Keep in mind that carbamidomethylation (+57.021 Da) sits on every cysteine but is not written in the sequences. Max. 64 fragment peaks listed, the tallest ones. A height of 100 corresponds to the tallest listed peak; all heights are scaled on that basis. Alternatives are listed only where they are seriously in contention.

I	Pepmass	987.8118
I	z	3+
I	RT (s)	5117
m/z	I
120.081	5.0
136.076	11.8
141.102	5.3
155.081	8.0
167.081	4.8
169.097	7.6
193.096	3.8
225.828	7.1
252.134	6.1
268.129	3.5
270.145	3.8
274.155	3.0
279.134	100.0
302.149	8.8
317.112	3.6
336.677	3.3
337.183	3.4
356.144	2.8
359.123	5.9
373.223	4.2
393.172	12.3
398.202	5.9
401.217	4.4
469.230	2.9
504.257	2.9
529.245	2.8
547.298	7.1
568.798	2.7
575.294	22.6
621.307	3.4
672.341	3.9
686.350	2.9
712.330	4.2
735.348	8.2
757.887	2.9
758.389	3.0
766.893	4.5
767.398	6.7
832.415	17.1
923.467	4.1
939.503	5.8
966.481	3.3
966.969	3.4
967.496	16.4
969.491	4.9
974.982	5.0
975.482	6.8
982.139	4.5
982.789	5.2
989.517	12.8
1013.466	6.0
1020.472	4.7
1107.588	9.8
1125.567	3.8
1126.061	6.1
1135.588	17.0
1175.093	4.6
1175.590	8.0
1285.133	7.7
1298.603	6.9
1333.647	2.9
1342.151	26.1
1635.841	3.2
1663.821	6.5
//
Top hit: RPSYAPPPTPAPATQMPSTPGFVGYNPY
Estimated confidence: 90%
Monoisotopic mass: 2960.4167 Da
Intensity explained: 78%
Bonds covered: 12 of 27
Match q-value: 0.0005
Source protein: SWI/SNF-related matrix-associated actin-dependent regulator of chromatin subfamily E member 1 (SMARCE1, Q969G3)
Location: 4-31
Neutral mass: 2960.414 Da
Cleavage: one end was not made by the enzyme
Residues the ladder does not order: R1-Y4, P7-T9, P10-A11, P12-Q15, P17-T19, P20-F22, G24-Y25, P27-Y28
Annotated peaks:
120.081: imm F
136.076: imm Y
141.102: internal AP-CO
155.081: internal PG
169.097: internal AP
252.134: internal TPA-H2O
270.145: internal TPA
279.134: y_2
302.149: internal PGF
336.677: b_6++
393.172: y_3
398.202: internal PATQ
401.217: internal PGFV
504.257: b_4
529.245: internal PATQM
547.298: a_5
575.294: b_5
621.307: internal PGFVGY
672.341: b_6
712.330: y_6
757.887: b_15-H2O++
758.389: b_15-NH3++
766.893: b_15++
767.398: b_15++ M+1
832.415: b_16++
939.503: a_9
967.496: b_9
974.982: b_19++
975.482: b_19++ M+1
982.139: precursor-NH3+++
1013.466: y_9
1107.588: a_11
1135.588: b_11
1175.093: b_23++
1175.590: b_23++ M+1
1285.133: b_25++
1298.603: y_12
1333.647: b_26-NH3++
1342.151: b_26++
1663.821: b_16

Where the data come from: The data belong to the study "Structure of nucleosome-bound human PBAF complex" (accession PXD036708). The sample derives from Homo sapiens. Recorded for this sample: strain: Expi293F; material: purified recombinant PBAF complex bound to acetylated nucleosome; treatment: DSS cross-linking with ADP-BeF3. Proteins were cut into peptides with trypsin. These are HCD spectra acquired on Q Exactive.